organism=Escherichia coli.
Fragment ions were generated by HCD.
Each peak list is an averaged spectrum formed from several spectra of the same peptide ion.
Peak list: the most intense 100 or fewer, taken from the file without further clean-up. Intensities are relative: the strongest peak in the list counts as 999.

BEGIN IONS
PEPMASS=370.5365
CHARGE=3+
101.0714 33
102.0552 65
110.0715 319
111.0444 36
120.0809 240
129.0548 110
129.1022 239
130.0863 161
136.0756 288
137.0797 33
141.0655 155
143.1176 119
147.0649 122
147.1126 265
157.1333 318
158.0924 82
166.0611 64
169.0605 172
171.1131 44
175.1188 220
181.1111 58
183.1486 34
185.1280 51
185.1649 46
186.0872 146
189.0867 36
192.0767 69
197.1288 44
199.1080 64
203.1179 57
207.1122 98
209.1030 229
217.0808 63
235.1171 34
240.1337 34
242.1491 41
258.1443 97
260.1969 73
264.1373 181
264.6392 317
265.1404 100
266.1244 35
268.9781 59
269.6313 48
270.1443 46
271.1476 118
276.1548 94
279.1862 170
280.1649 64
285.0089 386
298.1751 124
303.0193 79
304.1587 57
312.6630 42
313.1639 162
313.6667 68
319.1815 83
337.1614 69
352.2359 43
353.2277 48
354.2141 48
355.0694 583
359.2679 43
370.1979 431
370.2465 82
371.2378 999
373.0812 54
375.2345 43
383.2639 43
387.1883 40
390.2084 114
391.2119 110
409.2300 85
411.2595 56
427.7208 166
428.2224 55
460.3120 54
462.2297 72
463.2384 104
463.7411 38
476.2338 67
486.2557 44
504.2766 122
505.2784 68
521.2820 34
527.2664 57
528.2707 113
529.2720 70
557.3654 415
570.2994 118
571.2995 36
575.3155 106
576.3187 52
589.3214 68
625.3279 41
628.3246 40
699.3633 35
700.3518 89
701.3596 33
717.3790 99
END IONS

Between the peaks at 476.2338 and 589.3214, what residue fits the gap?
With a residue mass of 113.0841, leucine or isoleucine (L/I) matches the gap of 113.0876.

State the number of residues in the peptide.
10 residues in total.

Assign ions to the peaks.
147.1126 y1, 276.1548 y2, 476.2338 y4, 589.3214 y5, 717.3790 y6, 427.7208 y7++, 463.2384 y8++, 185.1280 b2, 521.2820 b5, 129.1022 y1-H2O, 130.0863 y1-NH3, 258.1443 y2-H2O, 387.1883 y3-H2O, 699.3633 y6-H2O, 700.3518 y6-NH3, 157.1333 a2, 337.1614 AHQ internal, 101.0714 imm. Q, 102.0552 imm. E, 110.0715 imm. H, 428.2224 y7++ isotope, 463.7411 y8++ isotope, 701.3596 y6-NH3 isotope

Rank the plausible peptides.
ALAHQLAEEK (prob. 0.99)

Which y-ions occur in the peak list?
y1, y2, y4, y5, y6, y7 and y8.